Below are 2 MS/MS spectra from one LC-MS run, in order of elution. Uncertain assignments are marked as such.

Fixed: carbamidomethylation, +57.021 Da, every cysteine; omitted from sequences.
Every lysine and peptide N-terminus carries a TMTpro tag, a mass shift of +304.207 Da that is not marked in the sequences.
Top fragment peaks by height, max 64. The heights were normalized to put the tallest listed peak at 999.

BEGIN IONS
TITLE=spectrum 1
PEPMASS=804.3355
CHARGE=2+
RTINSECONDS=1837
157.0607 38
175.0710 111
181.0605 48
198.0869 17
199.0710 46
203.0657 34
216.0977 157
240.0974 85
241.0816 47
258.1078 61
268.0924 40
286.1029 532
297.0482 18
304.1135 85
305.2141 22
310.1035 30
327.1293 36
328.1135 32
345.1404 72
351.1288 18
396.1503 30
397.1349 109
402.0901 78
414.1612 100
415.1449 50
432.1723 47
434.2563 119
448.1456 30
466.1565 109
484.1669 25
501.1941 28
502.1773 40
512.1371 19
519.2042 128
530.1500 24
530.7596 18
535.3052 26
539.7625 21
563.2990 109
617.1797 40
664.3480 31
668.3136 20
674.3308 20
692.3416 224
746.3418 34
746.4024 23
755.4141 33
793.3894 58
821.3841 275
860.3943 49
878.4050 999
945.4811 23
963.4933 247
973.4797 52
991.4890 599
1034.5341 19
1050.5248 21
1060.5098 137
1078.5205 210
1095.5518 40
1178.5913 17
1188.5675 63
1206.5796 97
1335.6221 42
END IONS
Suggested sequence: EEEEGISQES[Phospho]S [0.85]; alternatively EEEEGISQESS[Phospho] [0.15]
The site of the modification is ambiguous.
Calculated mass: 1606.6572 Da; Observed mass: 1606.656 Da
Peak labels, taking the likeliest candidate: 402.0901 = y3, 530.1500 = y4, 617.1797 = y5, 434.2563 = b1, 563.2990 = b2, 692.3416 = b3, 821.3841 = b4, 878.4050 = b5, 991.4890 = b6, 1078.5205 = b7, 1206.5796 = b8, 1335.6221 = b9, 175.0710 = y2-H3PO4, 304.1135 = y3-H3PO4, 432.1723 = y4-H3PO4, 512.1371 = y4-H2O, 519.2042 = y5-H3PO4, 674.3308 = b3-H2O, 860.3943 = b5-H2O, 973.4797 = b6-H2O, 1060.5098 = b7-H2O, 1188.5675 = b8-H2O, 535.3052 = a2, 664.3480 = a3, 793.3894 = a4, 963.4933 = a6, 1050.5248 = a7, 1178.5913 = a8, 198.0869 = internal-SQ-H2O, 216.0977 = internal-SQ, 240.0974 = internal-QE-H2O, 258.1078 = internal-QE, 297.0482 = internal-ES[Phospho], 327.1293 = internal-SQE-H2O, 345.1404 = internal-SQE, 305.2141 = tag ion

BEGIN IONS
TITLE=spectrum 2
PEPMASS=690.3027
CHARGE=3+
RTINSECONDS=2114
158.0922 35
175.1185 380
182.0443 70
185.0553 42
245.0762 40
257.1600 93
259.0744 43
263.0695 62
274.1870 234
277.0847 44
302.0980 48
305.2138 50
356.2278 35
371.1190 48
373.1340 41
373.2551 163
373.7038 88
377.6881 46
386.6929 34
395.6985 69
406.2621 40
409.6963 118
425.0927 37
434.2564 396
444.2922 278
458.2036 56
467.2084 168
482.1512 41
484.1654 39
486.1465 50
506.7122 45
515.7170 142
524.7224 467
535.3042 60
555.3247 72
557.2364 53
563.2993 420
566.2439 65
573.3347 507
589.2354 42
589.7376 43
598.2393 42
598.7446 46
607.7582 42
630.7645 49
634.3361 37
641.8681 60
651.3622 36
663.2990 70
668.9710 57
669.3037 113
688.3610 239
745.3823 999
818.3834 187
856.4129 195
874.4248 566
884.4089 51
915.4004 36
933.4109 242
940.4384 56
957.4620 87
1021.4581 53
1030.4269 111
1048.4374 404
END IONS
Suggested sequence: EEAS[Dehydrated]DDDM[Oxidation]EGDEAVVR [0.80]; alternatively EEASD[Dehydrated]DDM[Oxidation]EGDEAVVR [0.05]
The site of the modification is ambiguous.
Observed mass: 2067.886 Da
Peak labels, taking the likeliest candidate: 175.1185 = y1, 274.1870 = y2, 373.2551 = y3, 444.2922 = y4, 573.3347 = y5, 688.3610 = y6, 745.3823 = y7, 874.4248 = y8, 1021.4581 = y9, 434.2564 = b1, 563.2993 = b2, 634.3361 = b3, 818.3834 = b5, 933.4109 = b6, 1048.4374 = b7, 158.0922 = y1-NH3, 257.1600 = y2-NH3, 356.2278 = y3-NH3, 555.3247 = y5-H2O, 856.4129 = y8-H2O, 957.4620 = y9-CH4SO, 915.4004 = b6-H2O, 1030.4269 = b7-H2O, 406.2621 = a1, 535.3042 = a2, 668.9710 = precursor-CH4SO 3+, 185.0553 = internal-S[Dehydrated]D, 245.0762 = internal-DE, 259.0744 = internal-M[Oxidation]E-H2O, 263.0695 = internal-DM[Oxidation], 277.0847 = internal-M[Oxidation]E, 302.0980 = internal-EGD, 371.1190 = internal-AS[Dehydrated]DD, 373.1340 = internal-GDEA, 305.2138 = tag ion, 669.3037 = precursor-CH4SO 3+ isotope

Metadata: The sample was sourced from Homo sapiens. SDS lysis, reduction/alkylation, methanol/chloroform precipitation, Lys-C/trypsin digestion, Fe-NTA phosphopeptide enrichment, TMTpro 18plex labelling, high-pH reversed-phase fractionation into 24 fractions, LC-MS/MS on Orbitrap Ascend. Experimental condition: run type: fraction series; extract: Fe-NTA phosphopeptide enrichment; fraction: 15. Proteolytic enzyme: trypsin. Mass spectrometer: Orbitrap Ascend. Fragmentation method: HCD.